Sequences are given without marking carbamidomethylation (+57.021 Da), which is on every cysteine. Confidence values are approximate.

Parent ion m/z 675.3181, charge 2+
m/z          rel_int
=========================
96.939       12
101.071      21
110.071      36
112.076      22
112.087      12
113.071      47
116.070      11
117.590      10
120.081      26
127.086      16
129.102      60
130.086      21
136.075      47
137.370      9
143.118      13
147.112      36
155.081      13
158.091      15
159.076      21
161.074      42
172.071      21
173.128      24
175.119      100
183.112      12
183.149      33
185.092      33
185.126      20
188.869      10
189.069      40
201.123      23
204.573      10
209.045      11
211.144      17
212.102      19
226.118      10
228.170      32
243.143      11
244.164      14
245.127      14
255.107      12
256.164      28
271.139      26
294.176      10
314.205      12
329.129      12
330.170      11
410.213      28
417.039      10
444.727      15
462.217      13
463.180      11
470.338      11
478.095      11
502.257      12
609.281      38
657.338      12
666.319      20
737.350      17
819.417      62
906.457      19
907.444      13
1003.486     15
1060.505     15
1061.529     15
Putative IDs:
1. GMTGPSPIFEGEK (prob. 98%)
Modified residues: none; Calculated mass: 1348.6333 Da; Error: -8.6 ppm; Matched intensity: 33%; Cleavages seen: 7 of 12; Source protein: 2-methylcitrate dehydratase (prpD, A0A0K2G6A2); Protein positions: 219-231; Observed mass: 1348.622 Da; Order taken from the database: G1-M2, T3-G4, P7-I8, E10-E12
Ion assignments:
819.417	y7
129.102	y1-18
161.074	a2
189.069	b2
609.281	y5
147.112	y1
410.213	y7^2+
120.081	immonium F
130.086	y1-17
666.319	p-18^2+
906.457	y8
444.727	y8-18^2+
462.217	y4
502.257	y9^2+
329.129	b4-18
463.180	int FEGE

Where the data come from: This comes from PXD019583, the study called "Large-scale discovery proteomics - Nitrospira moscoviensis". Material from Nitrospira moscoviensis was analysed. Sample details: run type: fraction series; strain: M-1; genome: NZ_CP011801.1; material: cells; medium: NOB mineral salts medium with nitrite; setting: membrane bioreactor, steady state; extract: soluble protein fraction, high pH reversed-phase fractionated; fraction: high pH fraction 3. The enzyme used for digestion was trypsin. Measured on Q Exactive.